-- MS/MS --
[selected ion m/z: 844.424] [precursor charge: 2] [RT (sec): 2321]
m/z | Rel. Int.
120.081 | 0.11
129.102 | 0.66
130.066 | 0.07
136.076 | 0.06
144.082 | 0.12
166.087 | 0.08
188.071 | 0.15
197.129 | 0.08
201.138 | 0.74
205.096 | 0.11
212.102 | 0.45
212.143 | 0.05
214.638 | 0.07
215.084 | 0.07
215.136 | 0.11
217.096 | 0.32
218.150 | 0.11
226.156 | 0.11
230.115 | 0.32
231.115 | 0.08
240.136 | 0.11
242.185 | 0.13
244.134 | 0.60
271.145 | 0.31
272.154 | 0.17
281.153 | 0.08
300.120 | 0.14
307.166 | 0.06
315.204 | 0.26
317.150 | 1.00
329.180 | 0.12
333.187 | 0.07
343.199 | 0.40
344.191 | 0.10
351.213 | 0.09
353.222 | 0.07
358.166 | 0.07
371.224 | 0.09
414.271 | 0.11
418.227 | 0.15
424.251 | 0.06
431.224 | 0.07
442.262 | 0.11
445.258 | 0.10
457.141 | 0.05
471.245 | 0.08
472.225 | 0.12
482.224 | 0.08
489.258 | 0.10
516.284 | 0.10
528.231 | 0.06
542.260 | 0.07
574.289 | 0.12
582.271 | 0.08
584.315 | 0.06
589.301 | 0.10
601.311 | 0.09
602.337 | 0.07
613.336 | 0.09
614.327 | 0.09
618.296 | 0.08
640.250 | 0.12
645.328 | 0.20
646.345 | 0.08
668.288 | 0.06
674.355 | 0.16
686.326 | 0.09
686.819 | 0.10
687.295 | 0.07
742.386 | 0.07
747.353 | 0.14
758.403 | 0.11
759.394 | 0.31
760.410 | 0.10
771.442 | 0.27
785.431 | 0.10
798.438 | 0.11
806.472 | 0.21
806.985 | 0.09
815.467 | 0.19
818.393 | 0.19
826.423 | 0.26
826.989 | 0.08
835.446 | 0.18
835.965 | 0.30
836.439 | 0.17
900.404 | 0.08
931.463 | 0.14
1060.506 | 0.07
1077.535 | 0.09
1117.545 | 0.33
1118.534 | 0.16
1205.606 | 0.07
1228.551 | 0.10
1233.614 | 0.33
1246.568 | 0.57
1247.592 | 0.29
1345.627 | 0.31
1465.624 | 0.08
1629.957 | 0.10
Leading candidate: ASALVEGEIAEEAAEKA, 99%
Elemental formula: C71H118N18O29
Cleavages seen: 12 of 16
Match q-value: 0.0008
Protein's organism: Homo sapiens
Neutral mass: 1686.833 Da
Assignments: 218.150: y(2) | 418.227: y(4) | 489.258: y(5) | 618.296: y(6) | 747.353: y(7) | 818.393: y(8) | 931.463: y(9) | 1060.506: y(10) | 1117.545: y(11) | 1246.568: y(12) | 1345.627: y(13) | 230.115: b(3) | 343.199: b(4) | 442.262: b(5) | 329.180: y(3)-H2O | 471.245: y(5)-H2O | 1228.551: y(12)-H2O | 212.102: b(3)-H2O | 424.251: b(5)-H2O | 414.271: a(5) | 371.224: SALV internal

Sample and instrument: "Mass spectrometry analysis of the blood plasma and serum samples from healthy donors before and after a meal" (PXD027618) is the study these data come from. The sample is from Homo sapiens. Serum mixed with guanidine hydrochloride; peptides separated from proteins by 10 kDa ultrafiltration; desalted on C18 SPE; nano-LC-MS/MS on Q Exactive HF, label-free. Sample details: material: blood serum; clinical group: healthy; extract: endogenous peptides (below 10 kDa ultrafiltrate, C18 desalted). The experiment did not involve protease digestion of the sample. Analysis was carried out on Q Exactive HF.